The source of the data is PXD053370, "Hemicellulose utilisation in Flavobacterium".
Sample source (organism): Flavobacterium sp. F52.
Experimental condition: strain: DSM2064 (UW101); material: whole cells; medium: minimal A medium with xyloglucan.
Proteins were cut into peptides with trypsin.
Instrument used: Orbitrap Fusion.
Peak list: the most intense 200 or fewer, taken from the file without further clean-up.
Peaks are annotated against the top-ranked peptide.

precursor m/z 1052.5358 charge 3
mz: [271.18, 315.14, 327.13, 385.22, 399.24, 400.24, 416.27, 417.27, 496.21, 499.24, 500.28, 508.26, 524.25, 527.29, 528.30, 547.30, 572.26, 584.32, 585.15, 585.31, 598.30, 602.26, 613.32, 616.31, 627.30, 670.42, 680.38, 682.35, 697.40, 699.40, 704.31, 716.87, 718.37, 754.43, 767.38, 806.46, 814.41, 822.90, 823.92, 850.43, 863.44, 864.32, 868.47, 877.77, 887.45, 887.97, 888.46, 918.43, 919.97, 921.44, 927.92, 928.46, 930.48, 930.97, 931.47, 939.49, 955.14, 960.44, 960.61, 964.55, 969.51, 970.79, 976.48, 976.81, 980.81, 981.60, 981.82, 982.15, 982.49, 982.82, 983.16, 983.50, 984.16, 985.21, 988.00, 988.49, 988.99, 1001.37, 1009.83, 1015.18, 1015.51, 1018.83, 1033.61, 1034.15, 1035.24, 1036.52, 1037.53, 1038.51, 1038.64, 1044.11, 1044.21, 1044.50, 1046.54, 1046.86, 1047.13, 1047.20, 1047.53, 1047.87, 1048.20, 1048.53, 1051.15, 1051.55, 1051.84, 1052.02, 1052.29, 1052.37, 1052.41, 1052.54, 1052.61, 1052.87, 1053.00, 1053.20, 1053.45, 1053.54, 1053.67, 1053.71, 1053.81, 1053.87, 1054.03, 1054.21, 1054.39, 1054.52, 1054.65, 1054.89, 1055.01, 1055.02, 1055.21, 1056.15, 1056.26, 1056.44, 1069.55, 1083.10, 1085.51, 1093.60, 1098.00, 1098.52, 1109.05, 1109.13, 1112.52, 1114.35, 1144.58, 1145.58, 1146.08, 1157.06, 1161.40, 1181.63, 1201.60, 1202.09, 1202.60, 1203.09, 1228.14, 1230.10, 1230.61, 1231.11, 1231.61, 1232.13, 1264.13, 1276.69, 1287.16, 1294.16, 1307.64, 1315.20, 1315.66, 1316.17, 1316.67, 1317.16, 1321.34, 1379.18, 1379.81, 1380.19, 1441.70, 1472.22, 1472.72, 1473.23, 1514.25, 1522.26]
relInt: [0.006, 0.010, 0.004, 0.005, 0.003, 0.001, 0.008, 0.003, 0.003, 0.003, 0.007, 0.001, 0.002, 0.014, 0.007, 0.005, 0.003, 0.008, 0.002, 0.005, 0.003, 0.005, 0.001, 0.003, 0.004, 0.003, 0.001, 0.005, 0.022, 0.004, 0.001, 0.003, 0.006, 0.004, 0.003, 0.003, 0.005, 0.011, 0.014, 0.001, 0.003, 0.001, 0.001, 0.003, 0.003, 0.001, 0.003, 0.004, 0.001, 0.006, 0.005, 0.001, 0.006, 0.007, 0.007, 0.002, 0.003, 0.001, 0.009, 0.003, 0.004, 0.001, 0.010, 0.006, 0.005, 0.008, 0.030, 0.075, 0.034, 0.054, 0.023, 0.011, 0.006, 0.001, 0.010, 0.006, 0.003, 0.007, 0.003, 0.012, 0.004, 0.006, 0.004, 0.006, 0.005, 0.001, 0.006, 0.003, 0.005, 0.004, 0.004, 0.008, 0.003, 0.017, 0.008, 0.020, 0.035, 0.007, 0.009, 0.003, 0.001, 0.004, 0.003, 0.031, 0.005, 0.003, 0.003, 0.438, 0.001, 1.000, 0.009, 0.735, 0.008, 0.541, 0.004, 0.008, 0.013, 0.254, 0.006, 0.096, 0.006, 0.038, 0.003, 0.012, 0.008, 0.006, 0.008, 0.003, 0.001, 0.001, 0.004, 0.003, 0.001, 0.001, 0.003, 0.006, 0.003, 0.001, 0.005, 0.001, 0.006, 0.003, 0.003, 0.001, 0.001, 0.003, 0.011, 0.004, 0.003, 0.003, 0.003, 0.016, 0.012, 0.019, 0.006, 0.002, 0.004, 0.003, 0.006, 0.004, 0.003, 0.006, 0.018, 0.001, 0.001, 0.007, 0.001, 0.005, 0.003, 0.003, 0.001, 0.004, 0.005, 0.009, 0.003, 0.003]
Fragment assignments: 327.13 is int(PDN) | 399.24 is b3 | 400.24 is b3 isotope | 527.29 is b4 | 528.30 is b4 isotope | 584.32 is b5 | 680.38 is b6-NH3 | 697.40 is b6 | 716.87 is y12++ | 754.43 is b7 | 814.41 is y14-NH3++ | 822.90 is y14++ | 868.47 is b8 | 930.48 is y16++ | 939.49 is b9 | 981.82 is y26+++ | 982.15 is y26+++ isotope | 982.49 is y26+++ 2nd isotope | 982.82 is y26+++ 3rd isotope | 988.00 is y17++ | 1046.54 is precursor-H2O+++ | 1046.86 is precursor-NH3+++ | 1047.20 is precursor-NH3+++ isotope | 1047.53 is precursor-NH3+++ 2nd isotope | 1052.54 is precursor+++ | 1052.87 is precursor+++ isotope | 1053.20 is precursor+++ 2nd isotope | 1053.54 is precursor+++ 3rd isotope | 1109.05 is y19++ | 1144.58 is y20++ | 1181.63 is b11 | 1201.60 is y21++ | 1230.10 is y22++ | 1230.61 is y22++ isotope | 1231.11 is y22++ 2nd isotope | 1231.61 is y22++ 3rd isotope | 1379.18 is y25++ | 1472.22 is y26++ | 1472.72 is y26++ isotope | 1473.23 is y26++ 2nd isotope
Proposed sequence: LVWQGIGNAEIDSKPDNPEEFINNSIKK (high, 90%)
Modifications: none; Molecular formula: C140H219N37O46; Calculated monoisotopic mass: 3154.5935 Da; Error: -2.5 ppm; Intensity explained: 76%; Bond coverage: 12 of 27; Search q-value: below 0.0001; Residues the ladder does not order: L1-V2, E10-I11, S13-K14, P15-D16, N17-K28